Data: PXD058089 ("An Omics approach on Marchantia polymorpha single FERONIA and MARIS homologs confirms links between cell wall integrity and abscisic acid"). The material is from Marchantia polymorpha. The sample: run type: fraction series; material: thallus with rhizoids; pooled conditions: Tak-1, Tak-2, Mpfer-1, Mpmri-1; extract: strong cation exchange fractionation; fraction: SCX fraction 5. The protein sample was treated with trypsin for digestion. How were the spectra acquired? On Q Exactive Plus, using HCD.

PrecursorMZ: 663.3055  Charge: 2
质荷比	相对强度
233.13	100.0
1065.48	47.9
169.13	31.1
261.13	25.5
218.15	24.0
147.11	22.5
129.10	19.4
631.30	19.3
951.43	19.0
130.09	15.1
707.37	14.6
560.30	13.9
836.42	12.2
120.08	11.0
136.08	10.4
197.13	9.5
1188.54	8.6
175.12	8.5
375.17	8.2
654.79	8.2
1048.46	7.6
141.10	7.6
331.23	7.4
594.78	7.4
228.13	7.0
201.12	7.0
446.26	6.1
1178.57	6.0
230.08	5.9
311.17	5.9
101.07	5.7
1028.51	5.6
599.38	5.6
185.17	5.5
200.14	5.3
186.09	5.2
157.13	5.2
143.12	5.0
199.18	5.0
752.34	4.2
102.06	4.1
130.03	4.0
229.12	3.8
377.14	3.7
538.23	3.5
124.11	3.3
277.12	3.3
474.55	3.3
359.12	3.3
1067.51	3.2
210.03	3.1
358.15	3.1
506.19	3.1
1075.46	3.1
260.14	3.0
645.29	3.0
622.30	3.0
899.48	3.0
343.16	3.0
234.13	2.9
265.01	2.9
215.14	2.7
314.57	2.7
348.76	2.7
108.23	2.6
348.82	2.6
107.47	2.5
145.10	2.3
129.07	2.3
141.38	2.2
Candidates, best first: {"M[+15.9949]LNDEFNDIAK": "99%"}
Mods: oxidation on M1
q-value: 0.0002
Species: Marchantia polymorpha
Precursor neutral mass: 1324.596 Da
Residues whose order the peaks leave open: none
Fragment ions:
E immonium	102.06
F immonium	120.08
y1-H2O	129.10
y1-NH3	130.09
y1	147.11
b2-CH4SO	197.13
y2-H2O	200.14
y2-NH3	201.12
y2	218.15
int(LN)	228.13
int(DI)	229.12
int(ND)	230.08
a2	233.13
b2	261.13
int(EF)	277.12
b3-CH4SO	311.17
y3	331.23
int(LND)	343.16
b3-NH3	358.15
int(NDE)	359.12
b3	375.17
int(FND)	377.14
y4	446.26
int(NDEF)	506.19
y5	560.30
precursor-CH4SO++	631.30
precursor-NH3++	654.79
y6	707.37
y7	836.42
y8	951.43
y9-NH3	1048.46
y9	1065.48
y10	1178.57